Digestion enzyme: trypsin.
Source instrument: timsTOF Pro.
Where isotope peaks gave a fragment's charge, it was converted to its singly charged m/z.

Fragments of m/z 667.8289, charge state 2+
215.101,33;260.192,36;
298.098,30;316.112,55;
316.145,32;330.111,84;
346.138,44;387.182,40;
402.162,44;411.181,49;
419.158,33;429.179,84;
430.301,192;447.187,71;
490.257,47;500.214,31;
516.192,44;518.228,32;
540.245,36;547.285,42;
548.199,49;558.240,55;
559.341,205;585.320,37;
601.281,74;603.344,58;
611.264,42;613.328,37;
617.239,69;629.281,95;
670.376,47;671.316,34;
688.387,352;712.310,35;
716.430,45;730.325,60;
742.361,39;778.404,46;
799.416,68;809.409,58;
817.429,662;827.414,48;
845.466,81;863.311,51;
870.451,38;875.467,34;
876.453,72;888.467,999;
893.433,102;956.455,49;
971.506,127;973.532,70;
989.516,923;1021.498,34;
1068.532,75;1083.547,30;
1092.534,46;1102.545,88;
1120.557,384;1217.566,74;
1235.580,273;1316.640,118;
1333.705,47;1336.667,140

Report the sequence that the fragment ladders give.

The neutral mass calculated from the precursor m/z 667.8289 and charge 2+ is 1333.643 Da.

y series, read from the C-terminus, starting from water plus a proton (19.018):
y2 260.192: +241.174 = tentatively K + L/I, order unknown
y4 430.301: +170.109 = tentatively A + V, or G + L/I, order unknown
y5 559.341: +129.040 = E
y6 688.387: +129.046 = E
y7 817.429: +129.042 = E
y8 888.467: +71.038 = A
y9 989.516: +101.049 = T
y10 1120.557: +131.041 = M
y11 1235.580: +115.023 = possibly D
End of the y ladder to MH+: 99.07 = V

b series, read from the N-terminus, beginning at a proton (1.007):
b2 215.101: +214.094 = tentatively D + V, order unknown
b3 346.138: +131.037 = M
b4 447.187: +101.049 = T
b5 518.228: +71.041 = A

The steps fix V<gap 115.023>MTAEEE<gap 170.109><gap 241.174>, where a mass stands for residues that they leave open.

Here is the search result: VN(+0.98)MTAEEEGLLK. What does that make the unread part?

115.023 = N(+0.98) (calculated 115.027)
170.109 = GL (calculated 170.106)
241.174 = LK (calculated 241.179)
Its calculated mass is 1333.644 Da, and the precursor gives 1333.643.

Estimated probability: 0.99
Ion assignments:
888.467  y8
989.516  y9
817.429  y7
1120.557  y10
688.387  y6
1235.580  y11
559.341  y5
430.301  y4
971.506  y9-H2O
1102.545  y10-H2O
429.179  b4-H2O
1217.566  y11-H2O
447.187  b4
799.416  y7-H2O
316.112  int. EEG
670.376  y6-H2O
346.138  b3
870.451  y8-H2O
260.192  y2
419.158  int. N(+0.98)MTA
215.101  b2
518.228  b5
500.214  b5-H2O